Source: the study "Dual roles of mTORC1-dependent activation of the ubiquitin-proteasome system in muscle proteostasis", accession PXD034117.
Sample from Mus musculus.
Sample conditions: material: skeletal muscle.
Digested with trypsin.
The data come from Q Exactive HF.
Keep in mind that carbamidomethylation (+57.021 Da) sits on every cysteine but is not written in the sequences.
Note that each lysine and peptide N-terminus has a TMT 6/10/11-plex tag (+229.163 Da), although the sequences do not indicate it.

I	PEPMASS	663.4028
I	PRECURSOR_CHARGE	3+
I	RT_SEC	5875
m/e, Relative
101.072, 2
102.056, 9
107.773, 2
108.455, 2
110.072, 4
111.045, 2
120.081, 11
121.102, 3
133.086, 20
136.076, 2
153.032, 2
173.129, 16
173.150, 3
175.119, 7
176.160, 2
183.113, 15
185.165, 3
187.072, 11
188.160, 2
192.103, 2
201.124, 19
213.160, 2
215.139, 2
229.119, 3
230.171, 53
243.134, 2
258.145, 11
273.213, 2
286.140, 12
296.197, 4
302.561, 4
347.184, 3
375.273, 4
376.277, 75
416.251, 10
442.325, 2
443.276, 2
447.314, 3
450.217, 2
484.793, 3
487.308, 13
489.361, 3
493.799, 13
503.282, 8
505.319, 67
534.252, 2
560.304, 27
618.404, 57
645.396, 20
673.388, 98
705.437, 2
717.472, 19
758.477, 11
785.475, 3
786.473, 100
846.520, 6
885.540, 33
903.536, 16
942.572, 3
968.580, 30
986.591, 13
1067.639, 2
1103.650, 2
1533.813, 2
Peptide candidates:
1. WSGLLVTVGEVLEK (99%)
PTMs: only the fixed ones
Molecular formula: C87[13C]8H156N18[15N]2O25
Precursor mass error: +5.3 ppm
Backbone bonds with an ion: 13 of 13
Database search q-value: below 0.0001
From protein: Protein PRRC1 (Prrc1, Q3UPH1)
Species: Mus musculus
Precursor neutral mass: 1987.187 Da
Fragment ions: b5 786.473, b4 673.388, y1 376.277, y2 505.319, y3 618.404, whole tag 230.171, b6 885.540, b7-H2O 968.580, b3 560.304, a4 645.396, internal-VT 201.124, y4 717.472, y6 903.536, internal-VT-CO 173.129, internal-VT-H2O 183.113, b7 986.591, y2-H2O 487.308, internal-VGE 286.140, internal-GE 187.072, a5 758.477, internal-SGL 258.145, b1 416.251, E immonium 102.056, b2 503.282, y5 846.520, internal-LV-CO 185.165, internal-EV 229.119, y8 1103.650, internal-LE 243.134, b8-H2O 1067.639, internal-LE-CO 215.139, internal-LV 213.160